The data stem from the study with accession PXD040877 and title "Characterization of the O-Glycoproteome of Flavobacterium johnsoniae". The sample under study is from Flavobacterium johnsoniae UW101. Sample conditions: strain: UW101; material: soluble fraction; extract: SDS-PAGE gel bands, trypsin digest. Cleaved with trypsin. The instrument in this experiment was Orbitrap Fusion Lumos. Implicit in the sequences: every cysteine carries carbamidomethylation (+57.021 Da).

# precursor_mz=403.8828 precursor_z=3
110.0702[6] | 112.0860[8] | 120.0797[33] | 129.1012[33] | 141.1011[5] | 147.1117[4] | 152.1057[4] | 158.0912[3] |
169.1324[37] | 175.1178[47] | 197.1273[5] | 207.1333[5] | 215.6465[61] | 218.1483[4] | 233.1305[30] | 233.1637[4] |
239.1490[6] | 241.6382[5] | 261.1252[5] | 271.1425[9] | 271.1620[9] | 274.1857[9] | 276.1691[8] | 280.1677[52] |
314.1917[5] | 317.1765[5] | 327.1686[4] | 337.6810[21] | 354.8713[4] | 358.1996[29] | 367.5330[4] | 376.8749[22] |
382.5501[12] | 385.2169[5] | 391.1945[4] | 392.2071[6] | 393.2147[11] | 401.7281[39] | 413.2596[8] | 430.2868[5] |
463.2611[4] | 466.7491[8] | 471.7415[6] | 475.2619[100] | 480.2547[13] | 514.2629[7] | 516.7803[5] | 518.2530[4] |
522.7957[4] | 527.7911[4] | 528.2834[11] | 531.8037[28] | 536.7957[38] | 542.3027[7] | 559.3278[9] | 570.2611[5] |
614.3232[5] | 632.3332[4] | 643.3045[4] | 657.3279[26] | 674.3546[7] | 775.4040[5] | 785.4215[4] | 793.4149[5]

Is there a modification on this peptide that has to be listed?
Yes, it has oxidation on M1.

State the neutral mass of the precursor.
1208.627 Da [(m/z − 1.00728) × 3].

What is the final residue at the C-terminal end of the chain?
R = arginine.

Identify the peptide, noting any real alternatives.
- M[+15.9949]LFKDEVRR, 99%

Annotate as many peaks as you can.
112.0860 is Imm-R-NH3 | 120.0797 is Imm-F | 158.0912 is y1-NH3 | 175.1178 is y1 | 197.1273 is b2-CH4SO | 207.1333 is y3-NH3^2 | 215.6465 is y3^2 | 233.1305 is a2 | 261.1252 is b2 | 271.1620 is y4-H2O^2 | 276.1691 is int FK | 280.1677 is y4^2 | 314.1917 is y2-NH3 | 317.1765 is y7^3 | 337.6810 is y5^2 | 354.8713 is y8^3 | 382.5501 is p-CH4SO^3 | 385.2169 is int EVR | 391.1945 is int FKD | 393.2147 is y6-NH3^2 | 401.7281 is y6^2 | 413.2596 is y3-NH3 | 430.2868 is y3 | 466.7491 is y7-NH3^2 | 475.2619 is y7^2 | 522.7957 is y8-H2O^2 | 531.8037 is y8^2 | 542.3027 is y4-NH3 | 559.3278 is y4 | 657.3279 is y5-NH3 | 674.3546 is y5 | 785.4215 is y6-NH3